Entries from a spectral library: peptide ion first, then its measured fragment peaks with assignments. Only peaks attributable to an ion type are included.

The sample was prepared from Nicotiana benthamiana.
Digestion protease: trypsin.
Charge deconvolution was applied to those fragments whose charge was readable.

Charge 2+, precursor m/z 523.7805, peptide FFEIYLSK
102.055 24 E immonium
120.081 999 F immonium
129.102 88 y1-H2O
130.086 26 y1-NH3
136.076 95 Y immonium
147.113 67 y1
173.128 16 LS-CO internal
201.123 29 LS internal
215.139 29 EI-CO internal
234.145 95 y2
243.134 41 EI internal
249.123 27 FE-CO internal
249.159 15 IY-CO internal
267.149 372 a2
277.118 42 FE internal
277.155 28 IY internal
295.144 82 b2
347.228 79 y3
364.186 16 YLS internal
388.186 26 EIY-H2O internal
390.202 33 FEI internal
406.197 66 EIY internal
424.187 30 b3
510.292 105 y4
519.281 15 EIYL internal
553.266 15 FEIY internal
623.376 109 y5
752.418 367 y6
899.486 166 y7
Chance of being right: 99%